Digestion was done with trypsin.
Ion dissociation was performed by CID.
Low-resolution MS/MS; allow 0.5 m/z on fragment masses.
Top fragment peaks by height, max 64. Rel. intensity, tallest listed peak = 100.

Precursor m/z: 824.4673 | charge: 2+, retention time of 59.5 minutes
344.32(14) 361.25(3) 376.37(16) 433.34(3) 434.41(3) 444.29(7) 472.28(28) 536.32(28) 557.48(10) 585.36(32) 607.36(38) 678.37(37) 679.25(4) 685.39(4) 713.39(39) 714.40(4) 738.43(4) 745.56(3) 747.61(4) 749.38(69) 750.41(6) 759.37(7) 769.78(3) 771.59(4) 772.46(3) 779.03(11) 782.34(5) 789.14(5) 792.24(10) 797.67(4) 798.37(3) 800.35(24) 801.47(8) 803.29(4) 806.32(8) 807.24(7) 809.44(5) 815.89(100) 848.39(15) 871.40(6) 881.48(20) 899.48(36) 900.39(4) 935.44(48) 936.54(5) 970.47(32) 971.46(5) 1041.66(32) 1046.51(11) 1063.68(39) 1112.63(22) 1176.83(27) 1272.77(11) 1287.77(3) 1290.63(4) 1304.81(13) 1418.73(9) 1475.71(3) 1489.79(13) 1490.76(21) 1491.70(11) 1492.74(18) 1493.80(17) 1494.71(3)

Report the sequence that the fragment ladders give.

The neutral mass calculated from the precursor m/z 824.4673 and charge 2+ is 1646.920 Da.

The y-ion series, read from the C-terminus, with a start of 19.018 (water plus a proton):
y1 376.37: +357.35 = K(+229.16)
y2 536.32: +159.95 = C(+57.02)
y3 607.36: +71.04 = A
y4 678.37: +71.01 = A
y5 749.38: +71.01 = A
y6 848.39: +99.01 = V
y7 935.44: +87.05 = S
y8 1063.68: +128.24 = Q
y9 1176.83: +113.15 = L/I
y10 1304.81: +127.98 = Q
Delta mass, final y ion to intact peptide (MH+): 343.12 = N with the terminal +229.16

b ions read from the N-terminal end; the starting point is a proton (1.007):
b1 344.32: +343.31 = N with the terminal +229.16
b2 472.28: +127.96 = Q
b3 585.36: +113.08 = L/I
b4 713.39: +128.03 = Q
b5 800.35: +86.96 = S
b6 899.48: +99.13 = V
b7 970.47: +70.99 = A
b8 1041.66: +71.19 = A
b9 1112.63: +70.97 = A
b10 1272.77: +160.14 = C(+57.02)
Last b ion to MH+ minus water: 357.15 = K(+229.16)

Spectrum assigned to (+229.16)-NQLQSVAAAC(+57.02)K(+229.16) (calc. 1646.918 Da). The steps do not tell L from I, so the letters chosen there are not shown by the ladders.

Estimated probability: 99%
Peak identities:
| m/z | ion |
|---|---|
| 815.89 | precursor-H2O²⁺ |
| 749.38 | y5 |
| 935.44 | y7 |
| 713.39 | b4 |
| 1063.68 | y8 |
| 607.36 | y3 |
| 678.37 | y4 |
| 899.48 | b6 |
| 970.47 | b7 |
| 585.36 | b3 |
| 1041.66 | b8 |
| 472.28 | b2 |
| 536.32 | y2 |
| 1176.83 | y9 |
| 800.35 | b5 |
| 1112.63 | b9 |
| 881.48 | b6-H2O |
| 376.37 | y1 |
| 848.39 | y6 |
| 344.32 | b1 |
| 1304.81 | y10 |
| 1046.51 | y8-NH3 |
| 1272.77 | b10 |
| 557.48 | a3 |
| 801.47 | b5 iso1 |
| 444.29 | a2 |
| 750.41 | y5 iso1 |
| 936.54 | y7 iso1 |
| 971.46 | b7 iso1 |
| 782.34 | b5-H2O |
| 685.39 | a4 |
| 900.39 | b6 iso1 |
| 714.40 | b4 iso1 |
| 679.25 | y4 iso1 |
| 1287.77 | y10-NH3 |